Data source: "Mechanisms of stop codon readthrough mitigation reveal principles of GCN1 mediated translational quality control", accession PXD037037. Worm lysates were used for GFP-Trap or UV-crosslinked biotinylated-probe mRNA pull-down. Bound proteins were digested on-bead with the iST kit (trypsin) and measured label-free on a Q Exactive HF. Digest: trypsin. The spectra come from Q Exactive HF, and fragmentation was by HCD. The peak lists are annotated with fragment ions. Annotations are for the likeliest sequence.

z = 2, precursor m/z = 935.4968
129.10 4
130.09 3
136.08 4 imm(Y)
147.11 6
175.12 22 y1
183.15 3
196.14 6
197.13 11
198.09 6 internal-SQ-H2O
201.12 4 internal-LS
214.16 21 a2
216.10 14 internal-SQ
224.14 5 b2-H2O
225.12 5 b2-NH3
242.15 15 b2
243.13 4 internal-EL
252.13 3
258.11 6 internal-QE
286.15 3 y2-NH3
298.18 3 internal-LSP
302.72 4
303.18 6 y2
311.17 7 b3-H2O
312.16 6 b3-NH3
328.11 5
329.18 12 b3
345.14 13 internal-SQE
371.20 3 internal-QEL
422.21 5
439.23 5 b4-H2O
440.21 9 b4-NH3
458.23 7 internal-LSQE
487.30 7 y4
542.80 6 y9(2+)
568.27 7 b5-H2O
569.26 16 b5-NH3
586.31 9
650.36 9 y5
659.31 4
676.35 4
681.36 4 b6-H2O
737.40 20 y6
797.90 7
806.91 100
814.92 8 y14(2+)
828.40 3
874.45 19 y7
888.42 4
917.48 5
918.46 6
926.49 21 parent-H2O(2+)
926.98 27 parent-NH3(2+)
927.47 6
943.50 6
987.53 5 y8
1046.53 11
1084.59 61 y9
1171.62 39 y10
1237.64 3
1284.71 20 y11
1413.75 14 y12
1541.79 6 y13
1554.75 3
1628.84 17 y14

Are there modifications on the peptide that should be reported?
The answer is no.

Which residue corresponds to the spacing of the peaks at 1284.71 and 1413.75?
The difference is 129.04, which corresponds to glutamate (E), residue mass 129.04.

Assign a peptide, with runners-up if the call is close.
QLSQELSPLHSYAIQR
Confidence in the match: confident, 99%

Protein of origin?
p-GlycoProtein related (pgp-6, Q22656, Caenorhabditis elegans), residues 636 to 651; it is shared, with other genes numbering 1.

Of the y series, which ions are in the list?
y1, y2, y4, y5, y6, y7, y8, y9, y10, y11, y12, y13 and y14.

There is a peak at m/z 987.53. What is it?
You are looking at y8 at m/z 987.53, which corresponds to the last 8 residues (LHSYAIQR), charge 1+.